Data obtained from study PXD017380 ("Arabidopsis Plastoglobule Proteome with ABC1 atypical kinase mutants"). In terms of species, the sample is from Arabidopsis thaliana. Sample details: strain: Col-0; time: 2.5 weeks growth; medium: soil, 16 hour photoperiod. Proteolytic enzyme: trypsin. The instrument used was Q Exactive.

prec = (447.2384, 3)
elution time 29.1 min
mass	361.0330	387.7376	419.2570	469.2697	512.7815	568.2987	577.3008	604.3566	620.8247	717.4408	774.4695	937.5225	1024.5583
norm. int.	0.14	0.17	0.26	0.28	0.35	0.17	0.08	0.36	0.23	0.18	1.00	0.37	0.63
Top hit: VSESYGLK[Carbamidomethyl]FPR
Conf.: fair, 70%
Lower-ranked matches: another sequence or form (speculative, 30%)
Assignments: 604.3566: y4 | 717.4408: y5 | 774.4695: y6 | 387.7376: y6++ | 937.5225: y7 | 469.2697: y7++ | 1024.5583: y8 | 512.7815: y8++ | 577.3008: y9++ | 620.8247: y10++ | 568.2987: y9-H2O++